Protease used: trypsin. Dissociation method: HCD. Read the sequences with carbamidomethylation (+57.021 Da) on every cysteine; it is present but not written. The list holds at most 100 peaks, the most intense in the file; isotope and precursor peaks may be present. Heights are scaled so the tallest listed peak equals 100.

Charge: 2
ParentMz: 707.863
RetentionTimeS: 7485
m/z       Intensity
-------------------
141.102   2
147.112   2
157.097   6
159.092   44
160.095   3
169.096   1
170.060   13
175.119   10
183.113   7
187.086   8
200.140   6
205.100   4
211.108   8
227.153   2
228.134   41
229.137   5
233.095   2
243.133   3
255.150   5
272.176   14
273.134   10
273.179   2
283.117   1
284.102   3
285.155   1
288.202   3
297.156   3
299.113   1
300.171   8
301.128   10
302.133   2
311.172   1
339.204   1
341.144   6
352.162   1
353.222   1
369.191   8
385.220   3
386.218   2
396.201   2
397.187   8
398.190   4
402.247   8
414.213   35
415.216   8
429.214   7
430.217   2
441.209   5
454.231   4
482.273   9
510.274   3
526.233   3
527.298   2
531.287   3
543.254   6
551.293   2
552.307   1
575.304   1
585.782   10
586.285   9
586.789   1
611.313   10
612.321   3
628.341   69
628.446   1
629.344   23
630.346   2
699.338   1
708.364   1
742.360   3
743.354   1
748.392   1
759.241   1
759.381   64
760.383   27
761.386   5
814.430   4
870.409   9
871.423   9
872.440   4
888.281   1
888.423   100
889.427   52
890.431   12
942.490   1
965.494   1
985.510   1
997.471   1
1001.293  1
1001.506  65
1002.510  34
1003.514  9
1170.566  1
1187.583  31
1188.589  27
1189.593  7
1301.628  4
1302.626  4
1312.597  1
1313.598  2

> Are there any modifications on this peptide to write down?
No, there is none to report.

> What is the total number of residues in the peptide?
11 amino acid residues.

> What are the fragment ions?
175.119: y1, 288.202: y2, 402.247: y3, 531.287: y4, 628.341: y5, 759.381: y6, 888.423: y7, 1001.506: y8, 1187.583: y9, 1301.628: y10, 228.134: b2, 414.213: b3, 527.298: b4, 385.220: y3-NH3, 611.313: y5-NH3, 742.360: y6-NH3, 870.409: y7-H2O, 1170.566: y9-NH3, 585.782: y9-NH3(2+), 211.108: b2-NH3, 396.201: b3-H2O, 397.187: b3-NH3, 510.274: b4-NH3, 200.140: a2, 386.218: a3, 243.133: internal-LE, 272.176: internal-WL-CO, 273.134: internal-NW-CO, 300.171: internal-WL, 301.128: internal-NW, 341.144: internal-PEN, 429.214: internal-WLE, 454.231: internal-PENI, 543.254: internal-NWLE, 159.092: W immonium, 160.095: W immonium+i, 229.137: b2+i, 273.179: internal-WL-CO+i, 302.133: internal-NW+i, 398.190: b3-NH3+i, 415.216: b3+i, 430.217: internal-WLE+i, 586.285: y9-NH3(2+)+i, 586.789: y9-NH3(2+)+2i, 612.321: y5-NH3+i, 629.344: y5+i, 630.346: y5+2i, 760.383: y6+i, 761.386: y6+2i, 889.427: y7+i, 890.431: y7+2i, 1002.510: y8+i, 1003.514: y8+2i, 1188.589: y9+i, 1189.593: y9+2i, 1302.626: y10+i

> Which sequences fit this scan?
INWLEMPENIR
Conf.: almost certain, 99%

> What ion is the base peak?
m/z 888.423 represents y7, namely the last 7 residues (EMPENIR), charge 1+.

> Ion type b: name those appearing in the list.
b2, b3 and b4.

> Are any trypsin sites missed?
The peptide contains none.